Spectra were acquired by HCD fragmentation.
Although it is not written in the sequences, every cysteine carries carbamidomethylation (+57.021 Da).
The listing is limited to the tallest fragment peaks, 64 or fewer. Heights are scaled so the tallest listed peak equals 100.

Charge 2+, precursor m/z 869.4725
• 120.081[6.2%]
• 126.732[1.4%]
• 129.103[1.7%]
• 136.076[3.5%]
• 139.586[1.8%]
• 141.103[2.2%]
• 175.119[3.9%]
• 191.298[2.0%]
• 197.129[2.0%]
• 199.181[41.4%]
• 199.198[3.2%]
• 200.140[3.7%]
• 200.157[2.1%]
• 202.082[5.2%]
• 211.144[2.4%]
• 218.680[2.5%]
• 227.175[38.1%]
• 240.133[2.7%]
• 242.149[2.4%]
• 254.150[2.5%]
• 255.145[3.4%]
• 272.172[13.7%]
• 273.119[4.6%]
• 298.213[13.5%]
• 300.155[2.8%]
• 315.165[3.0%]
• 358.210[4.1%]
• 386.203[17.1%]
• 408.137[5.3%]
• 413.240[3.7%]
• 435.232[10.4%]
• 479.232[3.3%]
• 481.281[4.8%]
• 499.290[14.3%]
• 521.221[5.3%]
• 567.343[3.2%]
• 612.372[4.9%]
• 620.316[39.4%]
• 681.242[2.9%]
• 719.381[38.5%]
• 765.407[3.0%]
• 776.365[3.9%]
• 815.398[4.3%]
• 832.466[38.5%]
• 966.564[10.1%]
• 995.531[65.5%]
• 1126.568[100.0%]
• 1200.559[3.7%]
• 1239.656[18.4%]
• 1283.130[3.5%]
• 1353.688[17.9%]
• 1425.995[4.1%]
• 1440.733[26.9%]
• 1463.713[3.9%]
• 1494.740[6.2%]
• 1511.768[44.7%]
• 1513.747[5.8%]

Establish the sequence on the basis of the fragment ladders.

The precursor is at m/z 869.4725, its charge is 2+, and its neutral mass is 1736.930 Da.

y series | from C-terminus | start H2O + H+ (19.018):
y1 175.119: +156.101 = R
y2 272.172: +97.053 = P
y3 435.232: +163.060 = Y
y5 620.316: +185.084 = a gap that fits A + N, or G + Q (order open)
y6 719.381: +99.065 = V
y7 832.466: +113.085 = L/I
y8 995.531: +163.065 = Y
y9 1126.568: +131.037 = M
y10 1239.656: +113.088 = L/I
y11 1353.688: +114.032 = N
y12 1440.733: +87.045 = S
y13 1511.768: +71.035 = A
From the end of the y ladder to the whole peptide (MH+): 226.17 = a mass that would fit L/I + L/I

b ladder (N-terminus first), start = proton (1.007):
b2 227.175: +226.168 = a mass that would fit L/I + L/I
b3 298.213: +71.038 = A
b5 499.290: +201.077 = a gap that fits N + S (order open)
b6 612.372: +113.082 = L/I

Partial sequence: <gap 226.168>ASNLMYLV<gap 185.084>YPR. Leu and Ile weigh the same, so both are written L.

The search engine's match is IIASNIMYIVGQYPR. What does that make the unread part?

II weighs 226.168, for the gap of 226.168.
GQ weighs 185.080, for the gap of 185.084.
Its calculated mass is 1736.928 Da, and the precursor gives 1736.930.

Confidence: 99%
Assignments: 175.119 y1 | 272.172 y2 | 435.232 y3 | 620.316 y5 | 719.381 y6 | 832.466 y7 | 995.531 y8 | 1126.568 y9 | 1239.656 y10 | 1353.688 y11 | 1440.733 y12 | 1511.768 y13 | 227.175 b2 | 298.213 b3 | 499.290 b5 | 612.372 b6 | 255.145 y2-NH3 | 1494.740 y13-NH3 | 481.281 b5-H2O | 199.181 a2 | 202.082 internal SN | 273.119 internal ASN | 315.165 internal SNI | 386.203 internal IASN | 136.076 immonium Y